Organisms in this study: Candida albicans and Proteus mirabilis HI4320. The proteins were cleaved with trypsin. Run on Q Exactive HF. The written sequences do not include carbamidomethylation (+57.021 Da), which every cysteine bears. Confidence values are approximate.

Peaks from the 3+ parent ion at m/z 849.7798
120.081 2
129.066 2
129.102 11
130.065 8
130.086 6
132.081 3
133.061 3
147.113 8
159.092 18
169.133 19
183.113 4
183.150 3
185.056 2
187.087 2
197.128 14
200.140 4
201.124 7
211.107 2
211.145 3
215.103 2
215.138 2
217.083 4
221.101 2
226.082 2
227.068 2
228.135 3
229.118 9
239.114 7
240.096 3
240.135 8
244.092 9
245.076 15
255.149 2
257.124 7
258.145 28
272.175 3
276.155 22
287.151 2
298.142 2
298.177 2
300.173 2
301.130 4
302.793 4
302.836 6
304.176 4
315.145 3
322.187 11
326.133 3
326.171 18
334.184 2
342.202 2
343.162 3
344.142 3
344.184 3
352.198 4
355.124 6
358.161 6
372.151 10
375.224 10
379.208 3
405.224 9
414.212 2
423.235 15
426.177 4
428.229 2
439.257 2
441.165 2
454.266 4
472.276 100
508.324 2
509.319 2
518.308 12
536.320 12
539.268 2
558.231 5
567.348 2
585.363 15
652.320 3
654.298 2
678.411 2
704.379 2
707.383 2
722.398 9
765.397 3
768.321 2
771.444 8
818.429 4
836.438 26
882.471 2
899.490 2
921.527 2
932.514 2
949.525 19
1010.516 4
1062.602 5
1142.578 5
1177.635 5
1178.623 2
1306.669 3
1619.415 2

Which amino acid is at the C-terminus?
Lysine (K)

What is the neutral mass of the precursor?
(m/z − 1.00728) × 3 = 2546.318 Da.

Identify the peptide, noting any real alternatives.
AIHTLWNILDEVDQQWLPVEK
Match probability: 99%

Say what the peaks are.
  472.276 y4
  258.145 y2-H2O
  836.438 b7
  276.155 y2
  169.133 int. PV-CO
  949.525 b8
  159.092 imm(W)
  326.171 int. PVE
  585.363 y5
  245.076 int. DE
  423.235 b4
  197.128 int. PV
  536.320 b5
  518.308 b5-H2O
  322.187 b3
  129.102 y1-H2O
  375.224 y3
  372.151 int. DQQ
  722.398 b6
  244.092 int. DQ
  229.118 int. LD
  405.224 b4-H2O
  147.113 y1
  771.444 y6
  257.124 int. QQ
  201.124 int. LD-CO
  239.114 int. HT
  358.161 int. LDE
  130.086 y1-NH3
  558.231 int. DQQW
  1177.635 b10
  1142.578 y9
  1062.602 b9
  454.266 y4-H2O
  301.130 int. WN
  200.140 int. NI-CO
  304.176 b3-H2O
  217.083 int. DE-CO
  352.198 int. IHT
  818.429 b7-H2O
  211.145 int. LP
  183.150 int. LP-CO
  1306.669 b11
  272.175 int. LW-CO
  326.133 int. DEV-H2O
  344.142 int. DEV
  343.162 int. VDQ
  315.145 int. QW
  228.135 int. NI
  704.379 b6-H2O
  882.471 y7-NH3
  414.212 int. LWN
  899.490 y7
  215.138 int. TL
  567.348 y5-H2O
  215.103 int. VD
  221.101 int. HT-H2O
  921.527 a8
  287.151 int. QW-CO
  439.257 int. LPVE
  227.068 int. DE-H2O
  342.202 int. ILD
  300.173 int. LW
  508.324 a5
  428.229 int. QWL